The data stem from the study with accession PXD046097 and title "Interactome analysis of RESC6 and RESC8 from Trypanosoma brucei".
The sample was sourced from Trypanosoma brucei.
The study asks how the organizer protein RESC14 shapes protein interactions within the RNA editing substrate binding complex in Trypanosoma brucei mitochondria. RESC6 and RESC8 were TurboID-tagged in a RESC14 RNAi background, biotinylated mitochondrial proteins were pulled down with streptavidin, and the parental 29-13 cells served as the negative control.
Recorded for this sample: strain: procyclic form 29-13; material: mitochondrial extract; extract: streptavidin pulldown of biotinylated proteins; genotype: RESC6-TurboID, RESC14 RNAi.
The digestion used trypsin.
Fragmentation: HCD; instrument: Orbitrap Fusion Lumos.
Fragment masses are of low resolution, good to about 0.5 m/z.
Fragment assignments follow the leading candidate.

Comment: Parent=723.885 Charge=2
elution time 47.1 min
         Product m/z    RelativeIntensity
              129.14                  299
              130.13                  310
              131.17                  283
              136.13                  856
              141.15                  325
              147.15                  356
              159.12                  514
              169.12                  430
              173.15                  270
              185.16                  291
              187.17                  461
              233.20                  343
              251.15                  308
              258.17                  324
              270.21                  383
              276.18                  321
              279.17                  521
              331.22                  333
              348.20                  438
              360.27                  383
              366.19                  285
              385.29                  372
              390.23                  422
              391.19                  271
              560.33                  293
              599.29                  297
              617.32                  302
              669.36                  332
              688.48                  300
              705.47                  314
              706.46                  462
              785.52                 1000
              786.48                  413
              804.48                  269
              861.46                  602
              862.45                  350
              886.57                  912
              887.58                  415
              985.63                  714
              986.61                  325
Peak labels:
mz,ion
129.14,y(1)-18
147.15,y(1)
159.12,a(2)
169.12,b(2)-18
187.17,b(2)
258.17,b(3)
360.27,y(3)
688.48,y(6)
785.52,y(7)
786.48,y(7) isotope
886.57,y(8)
887.58,y(8) isotope
985.63,y(9)
986.61,y(9) isotope
Likeliest peptide: GEAGFVTPNTLNVK
Probability correct: 99%
Molecular formula: C64H103N17O21
Intensity explained: 42%
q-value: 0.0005
Neutral mass: 1445.755 Da